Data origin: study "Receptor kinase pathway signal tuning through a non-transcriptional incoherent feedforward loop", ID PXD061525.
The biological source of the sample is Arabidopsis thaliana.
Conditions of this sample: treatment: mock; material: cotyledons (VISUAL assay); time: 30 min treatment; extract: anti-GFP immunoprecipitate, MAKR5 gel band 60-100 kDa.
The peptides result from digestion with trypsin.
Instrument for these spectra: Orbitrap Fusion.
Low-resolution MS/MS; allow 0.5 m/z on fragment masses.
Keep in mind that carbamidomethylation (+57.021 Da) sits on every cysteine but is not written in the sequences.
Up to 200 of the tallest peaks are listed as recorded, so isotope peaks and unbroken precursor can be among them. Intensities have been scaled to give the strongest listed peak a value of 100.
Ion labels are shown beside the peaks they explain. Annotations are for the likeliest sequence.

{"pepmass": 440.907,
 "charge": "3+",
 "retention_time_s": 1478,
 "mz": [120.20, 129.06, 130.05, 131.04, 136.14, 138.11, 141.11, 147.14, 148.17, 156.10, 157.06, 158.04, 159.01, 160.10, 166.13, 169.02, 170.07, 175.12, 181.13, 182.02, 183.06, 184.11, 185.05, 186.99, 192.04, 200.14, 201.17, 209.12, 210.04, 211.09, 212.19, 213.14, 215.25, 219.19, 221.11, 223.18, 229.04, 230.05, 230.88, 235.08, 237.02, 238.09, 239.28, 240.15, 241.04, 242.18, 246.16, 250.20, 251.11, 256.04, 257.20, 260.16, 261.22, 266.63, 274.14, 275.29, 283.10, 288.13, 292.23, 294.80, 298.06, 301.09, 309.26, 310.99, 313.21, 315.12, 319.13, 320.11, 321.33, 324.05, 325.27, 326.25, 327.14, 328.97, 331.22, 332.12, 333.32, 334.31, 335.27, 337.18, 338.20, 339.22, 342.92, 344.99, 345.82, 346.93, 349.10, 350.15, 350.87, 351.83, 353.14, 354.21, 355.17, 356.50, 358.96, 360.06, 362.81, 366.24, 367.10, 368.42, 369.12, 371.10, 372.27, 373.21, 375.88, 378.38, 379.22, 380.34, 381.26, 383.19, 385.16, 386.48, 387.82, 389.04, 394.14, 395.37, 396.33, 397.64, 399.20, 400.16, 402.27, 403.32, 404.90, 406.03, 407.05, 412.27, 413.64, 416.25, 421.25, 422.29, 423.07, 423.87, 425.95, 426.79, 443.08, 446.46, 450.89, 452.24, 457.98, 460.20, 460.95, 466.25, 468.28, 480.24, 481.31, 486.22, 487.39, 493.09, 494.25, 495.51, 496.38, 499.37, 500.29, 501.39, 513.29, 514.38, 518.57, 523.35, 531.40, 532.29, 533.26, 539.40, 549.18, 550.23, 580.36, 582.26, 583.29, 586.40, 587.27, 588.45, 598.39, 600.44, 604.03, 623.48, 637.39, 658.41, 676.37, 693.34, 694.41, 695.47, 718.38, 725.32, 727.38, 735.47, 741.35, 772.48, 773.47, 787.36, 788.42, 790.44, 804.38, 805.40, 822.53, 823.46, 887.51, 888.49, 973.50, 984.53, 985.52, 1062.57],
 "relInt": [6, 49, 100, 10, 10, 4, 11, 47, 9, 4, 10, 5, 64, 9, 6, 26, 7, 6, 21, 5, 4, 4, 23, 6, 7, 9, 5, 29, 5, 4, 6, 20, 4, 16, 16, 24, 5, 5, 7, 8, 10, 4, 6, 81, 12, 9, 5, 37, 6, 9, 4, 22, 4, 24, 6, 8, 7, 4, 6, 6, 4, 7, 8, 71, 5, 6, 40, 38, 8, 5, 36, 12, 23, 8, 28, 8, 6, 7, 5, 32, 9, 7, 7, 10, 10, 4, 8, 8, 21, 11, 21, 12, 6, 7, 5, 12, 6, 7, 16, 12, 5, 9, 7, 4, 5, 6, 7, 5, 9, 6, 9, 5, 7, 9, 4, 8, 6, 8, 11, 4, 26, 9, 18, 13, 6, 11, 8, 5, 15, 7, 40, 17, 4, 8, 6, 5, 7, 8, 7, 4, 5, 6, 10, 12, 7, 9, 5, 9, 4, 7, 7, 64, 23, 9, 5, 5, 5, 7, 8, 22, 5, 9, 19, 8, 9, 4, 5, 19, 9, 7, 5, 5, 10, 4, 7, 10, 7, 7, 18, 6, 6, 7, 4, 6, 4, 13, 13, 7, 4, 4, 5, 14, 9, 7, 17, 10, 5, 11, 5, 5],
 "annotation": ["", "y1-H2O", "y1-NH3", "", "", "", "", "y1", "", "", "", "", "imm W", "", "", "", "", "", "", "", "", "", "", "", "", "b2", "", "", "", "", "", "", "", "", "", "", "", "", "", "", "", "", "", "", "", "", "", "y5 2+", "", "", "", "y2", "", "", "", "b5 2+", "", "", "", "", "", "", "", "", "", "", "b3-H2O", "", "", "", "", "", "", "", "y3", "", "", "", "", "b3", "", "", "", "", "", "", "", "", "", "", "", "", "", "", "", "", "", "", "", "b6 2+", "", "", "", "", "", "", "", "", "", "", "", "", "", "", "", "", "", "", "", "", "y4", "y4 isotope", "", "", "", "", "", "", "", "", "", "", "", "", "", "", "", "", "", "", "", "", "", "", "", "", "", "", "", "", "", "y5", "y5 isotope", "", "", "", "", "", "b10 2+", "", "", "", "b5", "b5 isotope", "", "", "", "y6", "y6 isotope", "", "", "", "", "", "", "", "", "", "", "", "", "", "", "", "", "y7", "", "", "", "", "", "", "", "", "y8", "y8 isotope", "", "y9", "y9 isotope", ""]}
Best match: KAHPDWSPAAIK
Match probability: 99%
Modified residues: none
Molecular formula: C61H93N17O16
Explained intensity: 29%
Backbone bonds with an ion: 10 of 11
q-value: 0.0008
Neutral mass: 1319.699 Da